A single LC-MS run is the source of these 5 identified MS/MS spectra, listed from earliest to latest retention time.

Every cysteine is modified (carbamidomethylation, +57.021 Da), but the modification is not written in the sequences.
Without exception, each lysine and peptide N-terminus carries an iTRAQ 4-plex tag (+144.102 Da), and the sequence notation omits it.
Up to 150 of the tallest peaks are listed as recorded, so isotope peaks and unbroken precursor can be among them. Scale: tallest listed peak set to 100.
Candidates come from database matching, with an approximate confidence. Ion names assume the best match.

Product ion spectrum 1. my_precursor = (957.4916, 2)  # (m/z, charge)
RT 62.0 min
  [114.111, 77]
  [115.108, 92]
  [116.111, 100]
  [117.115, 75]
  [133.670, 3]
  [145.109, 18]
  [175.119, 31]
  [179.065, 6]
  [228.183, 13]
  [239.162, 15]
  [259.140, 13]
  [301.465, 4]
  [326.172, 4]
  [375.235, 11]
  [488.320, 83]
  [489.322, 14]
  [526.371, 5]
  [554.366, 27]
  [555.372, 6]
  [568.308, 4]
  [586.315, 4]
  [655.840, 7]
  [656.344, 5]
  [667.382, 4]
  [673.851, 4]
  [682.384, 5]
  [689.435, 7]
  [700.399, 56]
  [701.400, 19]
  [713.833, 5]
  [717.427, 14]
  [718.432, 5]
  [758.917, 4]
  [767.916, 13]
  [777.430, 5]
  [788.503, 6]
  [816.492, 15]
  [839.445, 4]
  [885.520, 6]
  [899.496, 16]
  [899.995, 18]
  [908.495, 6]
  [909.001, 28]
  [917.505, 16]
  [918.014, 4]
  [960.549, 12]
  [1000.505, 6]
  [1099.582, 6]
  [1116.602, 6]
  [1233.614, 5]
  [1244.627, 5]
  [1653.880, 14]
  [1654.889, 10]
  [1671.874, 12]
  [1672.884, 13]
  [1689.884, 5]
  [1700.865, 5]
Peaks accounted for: 114.111 tag reporter, 115.108 tag reporter, 116.111 tag reporter, 117.115 tag reporter, 145.109 cleaved tag, 175.119 y1, 259.140 y2-NH3, 326.172 PDL internal, 375.235 y3, 488.320 y4, 489.322 y4 M+1, 526.371 a2, 554.366 b2, 555.372 b2 M+1, 586.315 y5-NH3, 682.384 y6-H2O, 689.435 a3, 700.399 y6, 701.400 y6 M+1, 713.833 b10 2+, 717.427 b3, 718.432 b3 M+1, 767.916 y13-H3PO4 2+, 788.503 a4, 816.492 b4, 885.520 b5-H2O, 908.495 precursor-H3PO4 2+, 960.549 b6, 1000.505 y10-H3PO4, 1099.582 y11-H3PO4, 1116.602 b8-H3PO4
Ranked matches:
1. HKYVSGSS[Phospho]PDLVTR (fairly high)
Calculated monoisotopic mass: 1912.9652 Da

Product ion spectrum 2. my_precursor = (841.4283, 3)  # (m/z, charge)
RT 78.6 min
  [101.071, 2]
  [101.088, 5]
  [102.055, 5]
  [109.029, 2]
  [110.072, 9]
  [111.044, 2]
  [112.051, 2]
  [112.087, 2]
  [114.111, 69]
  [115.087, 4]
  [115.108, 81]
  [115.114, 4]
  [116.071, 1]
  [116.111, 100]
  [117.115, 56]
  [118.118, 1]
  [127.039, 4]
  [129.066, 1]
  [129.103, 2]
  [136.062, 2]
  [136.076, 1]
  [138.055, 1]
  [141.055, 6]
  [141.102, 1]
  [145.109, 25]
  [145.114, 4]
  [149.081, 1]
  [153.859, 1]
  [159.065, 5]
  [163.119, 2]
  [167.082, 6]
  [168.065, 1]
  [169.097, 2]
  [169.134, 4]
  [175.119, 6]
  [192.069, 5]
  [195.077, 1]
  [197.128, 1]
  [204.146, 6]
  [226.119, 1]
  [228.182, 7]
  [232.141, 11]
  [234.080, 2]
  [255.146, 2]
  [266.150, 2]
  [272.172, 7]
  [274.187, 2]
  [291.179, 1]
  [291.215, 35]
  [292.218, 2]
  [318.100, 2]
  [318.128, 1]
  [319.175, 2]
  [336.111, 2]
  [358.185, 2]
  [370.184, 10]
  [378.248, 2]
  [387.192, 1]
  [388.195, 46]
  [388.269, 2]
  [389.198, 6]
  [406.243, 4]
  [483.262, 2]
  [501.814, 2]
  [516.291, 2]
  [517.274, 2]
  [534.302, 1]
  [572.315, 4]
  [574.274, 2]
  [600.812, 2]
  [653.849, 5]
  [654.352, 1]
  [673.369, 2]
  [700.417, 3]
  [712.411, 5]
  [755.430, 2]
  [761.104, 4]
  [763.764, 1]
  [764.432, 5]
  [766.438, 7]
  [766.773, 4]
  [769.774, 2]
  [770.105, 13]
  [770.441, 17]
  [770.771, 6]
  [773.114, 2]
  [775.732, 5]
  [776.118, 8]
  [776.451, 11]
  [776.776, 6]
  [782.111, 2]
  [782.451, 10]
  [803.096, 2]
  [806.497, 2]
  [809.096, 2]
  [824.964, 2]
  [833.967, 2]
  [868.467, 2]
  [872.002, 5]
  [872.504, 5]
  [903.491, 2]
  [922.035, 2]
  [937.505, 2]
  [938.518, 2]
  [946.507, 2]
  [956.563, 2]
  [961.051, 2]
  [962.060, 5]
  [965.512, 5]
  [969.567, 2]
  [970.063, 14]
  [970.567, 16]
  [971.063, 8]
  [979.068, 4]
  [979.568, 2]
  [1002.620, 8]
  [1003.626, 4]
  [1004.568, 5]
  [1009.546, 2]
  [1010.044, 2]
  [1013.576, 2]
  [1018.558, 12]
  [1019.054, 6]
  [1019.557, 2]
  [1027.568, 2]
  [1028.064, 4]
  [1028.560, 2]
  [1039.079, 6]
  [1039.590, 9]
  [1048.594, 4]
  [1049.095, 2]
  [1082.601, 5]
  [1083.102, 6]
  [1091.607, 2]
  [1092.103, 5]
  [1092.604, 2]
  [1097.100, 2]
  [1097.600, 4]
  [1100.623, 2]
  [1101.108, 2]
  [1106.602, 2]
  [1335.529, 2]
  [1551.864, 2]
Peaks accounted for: 101.071 imm. Q, 102.055 imm. E, 112.087 imm. R-NH3, 114.111 tag reporter, 115.108 tag reporter, 115.114 tag reporter, 116.111 tag reporter, 117.115 tag reporter, 118.118 tag reporter M+1, 145.109 cleaved tag, 204.146 a1, 232.141 b1, 274.187 y1-NH3, 291.179 a2, 291.215 y1, 292.218 y1 M+1, 319.175 b2, 388.195 b3-H3PO4, 389.198 b3-H3PO4 M+1, 406.243 y2, 501.814 y6 2+, 516.291 y3-H2O, 517.274 y3-NH3, 534.302 y3, 700.417 y10-H3PO4 2+, 712.411 PVKQD internal, 806.497 y4, 872.002 y13-H3PO4 2+, 872.504 y13-H3PO4 2+ M+1, 970.063 y15-H3PO4 2+, 970.567 y15-H3PO4 2+ M+1, 971.063 y15-H3PO4 2+ M+2, 1002.620 y6, 1003.626 y6 M+1
Ranked matches:
1. SSS[Phospho]PVTELTARS[Phospho]PVKQDK (fairly high)
2. SSS[Phospho]PVTELT[Phospho]ARSPVKQDK (very low)
The fragments leave the site open.
Calculated monoisotopic mass: 2521.2556 Da; Protein: Serine/arginine repetitive matrix protein 2 (Srrm2, Q8BTI8)

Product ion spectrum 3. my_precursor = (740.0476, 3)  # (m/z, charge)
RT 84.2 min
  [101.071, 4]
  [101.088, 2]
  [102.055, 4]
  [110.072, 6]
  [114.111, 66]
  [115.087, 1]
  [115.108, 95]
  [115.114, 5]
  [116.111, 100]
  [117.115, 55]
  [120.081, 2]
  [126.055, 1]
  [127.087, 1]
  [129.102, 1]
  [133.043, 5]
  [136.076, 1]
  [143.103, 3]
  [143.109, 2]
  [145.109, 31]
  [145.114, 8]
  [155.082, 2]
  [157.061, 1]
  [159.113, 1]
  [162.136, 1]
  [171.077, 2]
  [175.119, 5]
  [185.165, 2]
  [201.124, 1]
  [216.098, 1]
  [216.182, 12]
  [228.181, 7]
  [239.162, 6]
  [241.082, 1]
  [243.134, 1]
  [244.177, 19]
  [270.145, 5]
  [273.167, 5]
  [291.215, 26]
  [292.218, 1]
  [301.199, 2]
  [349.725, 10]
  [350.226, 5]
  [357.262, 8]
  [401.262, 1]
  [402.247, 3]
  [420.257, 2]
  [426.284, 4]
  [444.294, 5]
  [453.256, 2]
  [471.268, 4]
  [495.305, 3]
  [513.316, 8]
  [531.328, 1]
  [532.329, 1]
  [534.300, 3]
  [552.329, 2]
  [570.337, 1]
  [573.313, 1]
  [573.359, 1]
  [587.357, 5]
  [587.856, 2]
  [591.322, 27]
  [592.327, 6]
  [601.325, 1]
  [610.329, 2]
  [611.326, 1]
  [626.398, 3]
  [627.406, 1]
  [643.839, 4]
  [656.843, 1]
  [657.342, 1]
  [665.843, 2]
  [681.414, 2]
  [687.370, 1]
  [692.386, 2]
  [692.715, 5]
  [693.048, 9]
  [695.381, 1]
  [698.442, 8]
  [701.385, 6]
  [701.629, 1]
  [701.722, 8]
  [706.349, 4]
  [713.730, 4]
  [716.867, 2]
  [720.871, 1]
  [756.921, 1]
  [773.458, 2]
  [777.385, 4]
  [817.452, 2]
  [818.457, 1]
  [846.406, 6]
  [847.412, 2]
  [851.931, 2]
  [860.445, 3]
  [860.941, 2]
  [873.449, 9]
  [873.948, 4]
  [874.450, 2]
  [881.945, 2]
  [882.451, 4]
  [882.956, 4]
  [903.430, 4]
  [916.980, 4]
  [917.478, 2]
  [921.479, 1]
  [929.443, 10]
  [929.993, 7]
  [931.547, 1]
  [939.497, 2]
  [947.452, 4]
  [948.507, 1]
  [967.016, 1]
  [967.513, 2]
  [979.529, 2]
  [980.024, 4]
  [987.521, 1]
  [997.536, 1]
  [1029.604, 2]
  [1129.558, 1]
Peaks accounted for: 101.071 imm. Q, 102.055 imm. E, 114.111 tag reporter, 115.108 tag reporter, 115.114 tag reporter, 116.111 tag reporter, 117.115 tag reporter, 145.109 cleaved tag, 216.182 a1, 244.177 b1, 291.215 y1, 292.218 y1 M+1, 357.262 b2, 402.247 y2-H2O, 420.257 y2, 426.284 b3-H2O, 444.294 b3, 513.316 b4-H2O, 531.328 b4, 534.300 y3, 573.313 y4-H2O, 587.357 b8 2+, 587.856 b8 2+ M+1, 591.322 y4, 592.327 y4 M+1, 610.329 y9-H3PO4 2+, 626.398 b5-H2O, 627.406 b5-H2O M+1, 706.349 y5, 773.458 b6, 777.385 y6, 846.406 y7-H3PO4, 847.412 y7-H3PO4 M+1, 882.451 y14-H3PO4 2+, 882.956 y14-H3PO4 2+ M+1, 947.452 y8-H3PO4
Ranked matches:
1. VISSIEQKTS[Phospho]ADGNEK (fairly high)
Calculated monoisotopic mass: 2217.1255 Da; Protein: 14-3-3 protein gamma (Ywhag, P61982)

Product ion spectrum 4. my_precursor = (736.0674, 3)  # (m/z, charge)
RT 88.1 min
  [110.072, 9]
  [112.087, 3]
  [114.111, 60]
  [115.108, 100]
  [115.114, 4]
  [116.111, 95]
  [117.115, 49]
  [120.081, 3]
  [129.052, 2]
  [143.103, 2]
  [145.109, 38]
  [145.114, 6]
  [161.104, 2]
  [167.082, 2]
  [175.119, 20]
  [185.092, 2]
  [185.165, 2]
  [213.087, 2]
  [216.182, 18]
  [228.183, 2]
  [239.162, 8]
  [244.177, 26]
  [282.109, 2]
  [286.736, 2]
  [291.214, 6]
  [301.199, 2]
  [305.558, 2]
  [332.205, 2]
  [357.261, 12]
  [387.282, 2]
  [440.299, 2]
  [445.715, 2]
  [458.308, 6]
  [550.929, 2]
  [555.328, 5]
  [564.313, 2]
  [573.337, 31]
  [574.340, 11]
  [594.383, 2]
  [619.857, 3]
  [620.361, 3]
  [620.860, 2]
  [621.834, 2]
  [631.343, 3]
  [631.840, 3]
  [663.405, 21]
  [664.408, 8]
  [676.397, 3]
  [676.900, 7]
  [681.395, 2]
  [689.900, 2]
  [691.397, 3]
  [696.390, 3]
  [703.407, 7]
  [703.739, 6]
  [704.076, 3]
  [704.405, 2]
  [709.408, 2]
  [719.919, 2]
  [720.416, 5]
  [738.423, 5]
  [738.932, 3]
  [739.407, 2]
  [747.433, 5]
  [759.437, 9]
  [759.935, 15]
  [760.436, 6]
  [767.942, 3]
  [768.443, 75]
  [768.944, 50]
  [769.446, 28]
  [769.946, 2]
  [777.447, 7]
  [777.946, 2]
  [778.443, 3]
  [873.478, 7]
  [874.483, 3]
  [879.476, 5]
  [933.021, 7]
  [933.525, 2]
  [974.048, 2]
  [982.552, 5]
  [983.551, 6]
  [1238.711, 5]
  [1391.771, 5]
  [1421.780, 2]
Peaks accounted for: 112.087 imm. R-NH3, 114.111 tag reporter, 115.108 tag reporter, 115.114 tag reporter, 116.111 tag reporter, 117.115 tag reporter, 120.081 imm. F, 145.109 cleaved tag, 167.082 PS-H2O internal, 175.119 y1, 185.092 PS internal, 213.087 DP internal, 216.182 a1, 244.177 b1, 332.205 y4-H3PO4 2+, 357.261 b2, 440.299 b3-H2O, 458.308 b3, 555.328 b4-H2O, 573.337 b4, 574.340 b4 M+1, 594.383 y3, 619.857 y8-H3PO4 2+, 620.361 y8-H3PO4 2+ M+1, 620.860 y8-H3PO4 2+ M+2, 663.405 y4-H3PO4, 664.408 y4-H3PO4 M+1, 676.397 y9-H3PO4 2+, 703.407 precursor-H3PO4 3+, 703.739 precursor-H3PO4 3+ M+1, 704.076 precursor-H3PO4 3+ M+2, 704.405 precursor-H3PO4 3+ M+3, 719.919 y10-H3PO4 2+, 739.407 b6-H2O, 768.443 y11-H3PO4 2+, 768.944 y11-H3PO4 2+ M+1, 769.446 y11-H3PO4 2+ M+2, 769.946 y11-H3PO4 2+ M+3, 879.476 y6-H3PO4, 933.021 y14-H3PO4 2+, 933.525 y14-H3PO4 2+ M+1, 1238.711 y8-H3PO4
Ranked matches:
1. VITDPSLSKTDS[Phospho]FKR (high)
Calculated monoisotopic mass: 2205.1772 Da; Protein: Dual E2 ubiquitin-conjugating enzyme/E3 ubiquitin-protein ligase BIRC6 (Birc6, O88738)

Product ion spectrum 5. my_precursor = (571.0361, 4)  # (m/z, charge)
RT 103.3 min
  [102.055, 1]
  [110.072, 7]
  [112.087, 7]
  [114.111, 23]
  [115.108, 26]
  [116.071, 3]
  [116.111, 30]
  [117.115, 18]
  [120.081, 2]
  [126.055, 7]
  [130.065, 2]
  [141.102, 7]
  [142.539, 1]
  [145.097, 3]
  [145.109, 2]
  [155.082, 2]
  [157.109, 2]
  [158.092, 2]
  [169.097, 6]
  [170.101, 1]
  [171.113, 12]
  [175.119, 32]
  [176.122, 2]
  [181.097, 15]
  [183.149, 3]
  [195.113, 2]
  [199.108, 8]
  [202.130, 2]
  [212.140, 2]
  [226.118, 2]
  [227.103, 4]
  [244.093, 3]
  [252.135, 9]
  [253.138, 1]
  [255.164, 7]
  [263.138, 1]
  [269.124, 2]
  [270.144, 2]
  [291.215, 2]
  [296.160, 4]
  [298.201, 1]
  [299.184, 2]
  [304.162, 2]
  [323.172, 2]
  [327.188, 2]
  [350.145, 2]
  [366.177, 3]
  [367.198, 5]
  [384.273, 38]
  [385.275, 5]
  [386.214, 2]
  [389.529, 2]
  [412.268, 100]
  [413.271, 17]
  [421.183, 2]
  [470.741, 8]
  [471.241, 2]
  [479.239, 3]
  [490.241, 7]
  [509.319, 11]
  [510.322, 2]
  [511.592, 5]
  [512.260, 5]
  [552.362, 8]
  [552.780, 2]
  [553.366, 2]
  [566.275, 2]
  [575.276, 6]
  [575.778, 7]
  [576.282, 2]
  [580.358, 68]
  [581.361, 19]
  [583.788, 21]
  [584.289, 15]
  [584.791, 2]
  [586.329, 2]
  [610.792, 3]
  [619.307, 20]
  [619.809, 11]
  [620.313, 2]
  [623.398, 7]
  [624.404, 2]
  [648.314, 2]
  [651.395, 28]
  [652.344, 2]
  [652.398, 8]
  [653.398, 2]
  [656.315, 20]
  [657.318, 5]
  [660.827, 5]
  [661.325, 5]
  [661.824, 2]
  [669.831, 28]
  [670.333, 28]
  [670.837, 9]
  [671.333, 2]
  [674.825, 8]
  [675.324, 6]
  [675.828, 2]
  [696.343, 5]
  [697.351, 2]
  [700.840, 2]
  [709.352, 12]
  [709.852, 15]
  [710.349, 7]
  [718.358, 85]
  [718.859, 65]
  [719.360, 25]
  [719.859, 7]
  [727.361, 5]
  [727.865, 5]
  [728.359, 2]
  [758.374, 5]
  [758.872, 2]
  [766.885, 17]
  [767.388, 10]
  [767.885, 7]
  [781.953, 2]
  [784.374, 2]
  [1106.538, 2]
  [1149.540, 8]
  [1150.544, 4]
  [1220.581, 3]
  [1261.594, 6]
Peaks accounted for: 102.055 imm. E, 112.087 imm. R-NH3, 114.111 tag reporter, 115.108 tag reporter, 116.111 tag reporter, 117.115 tag reporter, 141.102 PA-CO internal, 145.109 cleaved tag, 157.109 y1-H2O, 158.092 y1-NH3, 169.097 PA internal, 170.101 PA internal M+1, 171.113 PT-CO internal, 175.119 y1, 176.122 y1 M+1, 181.097 PT-H2O internal, 195.113 PP internal, 199.108 PT internal, 202.130 b1, 226.118 QP internal, 227.103 PE internal, 252.135 PTA-H2O internal, 253.138 PTA-H2O internal M+1, 270.144 PTA internal, 296.160 PPT internal, 299.184 b2, 304.162 y2, 367.198 APPT internal, 384.273 a3, 385.275 a3 M+1, 412.268 b3, 413.271 b3 M+1, 470.741 y7-H3PO4 2+, 471.241 y7-H3PO4 2+ M+1, 490.241 y3, 509.319 b4, 510.322 b4 M+1, 552.362 a5, 553.366 a5 M+1, 580.358 b5, 581.361 b5 M+1, 583.788 y9-H3PO4 2+, 584.289 y9-H3PO4 2+ M+1, 584.791 y9-H3PO4 2+ M+2, 619.307 y10-H3PO4 2+, 619.809 y10-H3PO4 2+ M+1, 620.313 y10-H3PO4 2+ M+2, 623.398 a6, 624.404 a6 M+1, 651.395 b6, 652.344 PTAPER internal, 652.398 b6 M+1, 653.398 b6 M+2, 656.315 y5-H3PO4, 657.318 y5-H3PO4 M+1, 669.831 y11-H3PO4 2+, 670.333 y11-H3PO4 2+ M+1, 670.837 y11-H3PO4 2+ M+2, 671.333 y11-H3PO4 2+ M+3, 718.358 y12-H3PO4 2+, 718.859 y12-H3PO4 2+ M+1, 719.360 y12-H3PO4 2+ M+2, 719.859 y12-H3PO4 2+ M+3, 766.885 y13-H3PO4 2+, 767.388 y13-H3PO4 2+ M+1, 767.885 y13-H3PO4 2+ M+2, 784.374 y6-H3PO4
Ranked matches:
1. GPLPAAPPTAPERQPS[Phospho]WER (high)
Calculated monoisotopic mass: 2280.1174 Da; Protein: Reticulon-4 (Rtn4, Q99P72)

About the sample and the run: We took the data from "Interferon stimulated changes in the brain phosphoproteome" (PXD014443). Organism: Mus musculus. Experimental condition: material: primary astrocytes; extract: singly phosphorylated peptides; fraction: 2. Digest: trypsin. Data were collected on Q Exactive.